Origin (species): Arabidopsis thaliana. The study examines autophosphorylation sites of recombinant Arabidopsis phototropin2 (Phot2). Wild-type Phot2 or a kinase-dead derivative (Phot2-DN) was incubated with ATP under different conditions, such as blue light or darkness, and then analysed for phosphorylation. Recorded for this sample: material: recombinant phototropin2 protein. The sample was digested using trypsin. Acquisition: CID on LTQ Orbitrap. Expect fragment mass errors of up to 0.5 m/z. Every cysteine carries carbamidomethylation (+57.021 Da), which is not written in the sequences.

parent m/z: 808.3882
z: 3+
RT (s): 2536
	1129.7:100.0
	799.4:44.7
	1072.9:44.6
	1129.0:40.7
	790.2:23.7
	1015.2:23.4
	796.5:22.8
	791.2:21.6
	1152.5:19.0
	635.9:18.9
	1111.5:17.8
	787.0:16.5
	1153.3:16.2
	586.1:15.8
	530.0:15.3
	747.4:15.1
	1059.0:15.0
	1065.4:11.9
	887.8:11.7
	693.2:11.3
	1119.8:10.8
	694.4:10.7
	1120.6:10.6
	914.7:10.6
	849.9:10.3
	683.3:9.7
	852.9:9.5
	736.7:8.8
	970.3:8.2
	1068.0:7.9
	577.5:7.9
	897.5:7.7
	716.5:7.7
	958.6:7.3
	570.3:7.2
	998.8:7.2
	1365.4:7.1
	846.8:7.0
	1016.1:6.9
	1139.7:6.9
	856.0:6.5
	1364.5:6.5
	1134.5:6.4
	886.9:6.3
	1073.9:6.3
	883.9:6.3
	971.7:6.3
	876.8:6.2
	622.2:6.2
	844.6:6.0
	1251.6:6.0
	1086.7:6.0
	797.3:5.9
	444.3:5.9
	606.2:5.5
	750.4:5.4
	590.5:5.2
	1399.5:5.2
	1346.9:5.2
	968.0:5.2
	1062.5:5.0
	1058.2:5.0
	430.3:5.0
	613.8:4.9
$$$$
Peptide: DIKWEDDGVLVN(+0.98)STDLDIDLF (prob. 70%) / DIKWEDDGVLVNSTDLDIDLF isolated at M+1 (prob. 20%)
Interpreted peaks (first sequence): 622.2 [y5], 1058.2 [b9], 530.0 [b9++], 586.1 [b10++], 635.9 [b11++], 693.2 [b12++], 736.7 [b13++], 1015.2 [b18++], 1072.9 [b19++], 1129.7 [b20++], 1120.6 [b20-H2O++]